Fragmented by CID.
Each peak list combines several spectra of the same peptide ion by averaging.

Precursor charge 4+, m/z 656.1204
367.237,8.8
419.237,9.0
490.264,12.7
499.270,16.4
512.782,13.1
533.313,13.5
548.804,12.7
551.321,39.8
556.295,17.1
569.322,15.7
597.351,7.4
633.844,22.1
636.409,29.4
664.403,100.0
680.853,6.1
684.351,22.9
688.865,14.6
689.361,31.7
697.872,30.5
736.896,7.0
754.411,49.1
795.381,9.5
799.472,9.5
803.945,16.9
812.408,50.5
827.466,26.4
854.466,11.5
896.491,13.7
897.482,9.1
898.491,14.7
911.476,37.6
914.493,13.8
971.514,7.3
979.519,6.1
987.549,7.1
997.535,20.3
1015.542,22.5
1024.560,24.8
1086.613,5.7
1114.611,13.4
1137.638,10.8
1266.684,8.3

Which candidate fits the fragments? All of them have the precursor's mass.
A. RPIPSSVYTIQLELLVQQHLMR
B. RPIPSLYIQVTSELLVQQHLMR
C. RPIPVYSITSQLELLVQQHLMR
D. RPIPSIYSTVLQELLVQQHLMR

D
b and y ions that find a matching peak: 16 for A, 17 for B, 15 for C and 23 for D.

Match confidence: 99%
Marked peaks: b3 (367.237) | y3 (419.237) | b9-H2O++ (499.270) | y8++ (512.782) | b5-H2O (533.313) | b10-H2O++ (548.804) | b5 (551.321) | y4 (556.295) | y9++ (569.322) | y10++ (633.844) | a6 (636.409) | b6 (664.403) | y5 (684.351) | y11-H2O++ (688.865) | y11-NH3++ (689.361) | y11++ (697.872) | y12++ (754.411) | y6-NH3 (795.381) | a7 (799.472) | y13++ (803.945) | y6 (812.408) | b7 (827.466) | y14++ (854.466) | b8-H2O (896.491) | b8-H2O iso1 (897.482) | y7 (911.476) | b8 (914.493) | y16++ (979.519) | a9 (987.549) | b9-H2O (997.535) | b9 (1015.542) | y8 (1024.560) | a10 (1086.613) | b10 (1114.611) | y9 (1137.638) | y10 (1266.684)